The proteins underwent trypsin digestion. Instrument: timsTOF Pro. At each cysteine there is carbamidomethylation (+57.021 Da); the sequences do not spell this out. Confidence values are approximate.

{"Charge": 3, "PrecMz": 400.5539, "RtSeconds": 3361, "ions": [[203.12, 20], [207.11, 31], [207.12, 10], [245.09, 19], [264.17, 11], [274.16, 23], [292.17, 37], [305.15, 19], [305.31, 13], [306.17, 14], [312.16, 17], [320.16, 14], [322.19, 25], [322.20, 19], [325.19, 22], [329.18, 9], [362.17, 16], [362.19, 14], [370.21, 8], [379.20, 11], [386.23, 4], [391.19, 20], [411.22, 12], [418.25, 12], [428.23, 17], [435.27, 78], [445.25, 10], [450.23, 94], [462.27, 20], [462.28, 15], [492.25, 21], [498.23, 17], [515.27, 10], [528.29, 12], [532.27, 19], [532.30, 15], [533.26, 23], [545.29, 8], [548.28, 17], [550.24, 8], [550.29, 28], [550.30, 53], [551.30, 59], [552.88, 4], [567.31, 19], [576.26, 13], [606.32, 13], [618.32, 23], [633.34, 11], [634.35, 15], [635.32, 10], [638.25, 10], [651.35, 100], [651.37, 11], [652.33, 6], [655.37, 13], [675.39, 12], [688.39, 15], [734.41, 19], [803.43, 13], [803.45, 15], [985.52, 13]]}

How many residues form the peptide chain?
10 residues in total.

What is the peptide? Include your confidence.
SKYAVTDLFR (prob. 99%)

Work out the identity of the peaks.
m/z 322.19: y2
m/z 435.27: y3
m/z 550.30: y4
m/z 651.35: y5
m/z 411.22: y7(2+)
m/z 379.20: b3
m/z 450.23: b4
m/z 418.25: y3-NH3
m/z 533.26: y4-NH3
m/z 633.34: y5-H2O
m/z 803.43: y7-H2O
m/z 548.28: y9-NH3(2+)
m/z 362.17: b3-NH3
m/z 532.27: b5-NH3
m/z 462.27: internal KYAV

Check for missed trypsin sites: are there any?
No cut occurred after K2, so the count is 1.

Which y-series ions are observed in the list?
y2, y3, y4, y5 and y7.

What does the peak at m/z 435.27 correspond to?
Assignment for m/z 435.27: y3, i.e. the last 3 residues (LFR), charge 1+.